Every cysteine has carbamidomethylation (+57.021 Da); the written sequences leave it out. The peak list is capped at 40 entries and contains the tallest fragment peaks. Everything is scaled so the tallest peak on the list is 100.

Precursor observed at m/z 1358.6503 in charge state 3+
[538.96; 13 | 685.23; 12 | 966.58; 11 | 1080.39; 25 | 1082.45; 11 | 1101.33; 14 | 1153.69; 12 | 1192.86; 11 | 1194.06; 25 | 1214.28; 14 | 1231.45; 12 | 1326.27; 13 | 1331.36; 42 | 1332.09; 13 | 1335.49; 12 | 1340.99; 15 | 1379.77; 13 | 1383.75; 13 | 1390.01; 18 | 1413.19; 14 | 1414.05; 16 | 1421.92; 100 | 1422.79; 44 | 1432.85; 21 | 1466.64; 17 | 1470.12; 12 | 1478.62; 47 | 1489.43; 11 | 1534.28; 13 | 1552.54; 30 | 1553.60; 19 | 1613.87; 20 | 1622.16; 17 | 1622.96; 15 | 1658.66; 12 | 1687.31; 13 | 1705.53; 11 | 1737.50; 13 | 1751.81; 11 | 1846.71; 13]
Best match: QTANWTESAELPTM(+15.99)DISKSTDVVSSN(+0.98)ALNNTNEGLYR
Confidence: 80%
Competing matches: none
Observed mass: 4072.929 Da
Interpreted peaks: 685.23 = b6-NH3 | 966.58 = y8 | 1080.39 = y9 | 1101.33 = b10-NH3 | 1231.45 = b11 | 1379.77 = y12 | 1413.19 = y26-H2O(2+) | 1421.92 = y26(2+) | 1466.64 = y13 | 1478.62 = y27(2+) | 1534.28 = y28-H2O(2+) | 1622.16 = y30(2+) | 1737.50 = y32(2+) | 1751.81 = y16

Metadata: Sample species: Lactiplantibacillus plantarum WCFS1. Experimental condition: strain: WCFS1; material: culture supernatant proteins; medium: chemically defined medium; extract: TCA precipitation, SDS-PAGE gel slices; genotype: lgt deletion mutant; fraction: gel slice 2. Protease used: trypsin. Which instrument and fragmentation? LTQ Orbitrap and CID. MS2 resolution: low (0.5 m/z tolerance).